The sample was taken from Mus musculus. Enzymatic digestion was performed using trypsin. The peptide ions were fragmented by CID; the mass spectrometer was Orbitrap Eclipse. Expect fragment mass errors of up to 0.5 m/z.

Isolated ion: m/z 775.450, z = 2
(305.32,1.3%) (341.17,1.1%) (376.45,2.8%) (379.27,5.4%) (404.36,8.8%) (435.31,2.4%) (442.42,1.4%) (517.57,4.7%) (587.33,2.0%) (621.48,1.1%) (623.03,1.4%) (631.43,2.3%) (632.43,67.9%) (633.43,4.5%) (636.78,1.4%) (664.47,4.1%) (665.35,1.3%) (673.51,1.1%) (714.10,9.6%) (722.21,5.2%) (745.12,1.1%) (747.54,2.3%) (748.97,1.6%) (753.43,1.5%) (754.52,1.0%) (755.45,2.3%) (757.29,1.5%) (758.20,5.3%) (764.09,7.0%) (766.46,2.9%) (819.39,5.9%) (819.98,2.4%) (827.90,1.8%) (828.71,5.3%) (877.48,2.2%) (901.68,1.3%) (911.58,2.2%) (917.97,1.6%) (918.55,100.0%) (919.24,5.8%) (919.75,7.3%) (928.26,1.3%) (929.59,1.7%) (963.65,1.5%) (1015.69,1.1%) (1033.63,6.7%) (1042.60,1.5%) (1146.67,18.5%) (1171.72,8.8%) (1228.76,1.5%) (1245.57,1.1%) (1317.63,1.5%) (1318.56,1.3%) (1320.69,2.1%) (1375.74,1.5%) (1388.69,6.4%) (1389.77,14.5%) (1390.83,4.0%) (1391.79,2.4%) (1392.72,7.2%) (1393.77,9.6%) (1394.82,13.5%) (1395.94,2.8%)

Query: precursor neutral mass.
Neutral mass = 2 × (m/z − 1.00728) = 1548.885 Da.

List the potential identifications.
(tmtpro)-VLDPVTLEGFR 0.99

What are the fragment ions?
379.27 (y3), 918.55 (y8), 1033.63 (y9), 1146.67 (y10), 404.36 (b1), 632.43 (b3), 828.71 (b5), 929.59 (b6), 1171.72 (b8), 1228.76 (b9), 911.58 (b6-H2O), 376.45 (a1), 766.46 (precursor-H2O++), 633.43 (b3 isotope)

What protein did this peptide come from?
Brain-enriched guanylate kinase-associated (Begain, A0A1B0GT88), residues 126 to 136.

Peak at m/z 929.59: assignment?
The ion b6 gives the peak at m/z 929.59; it corresponds to the first 6 residues (VLDPVT), charge 1+.

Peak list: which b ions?
b1, b3, b5, b6, b8 and b9.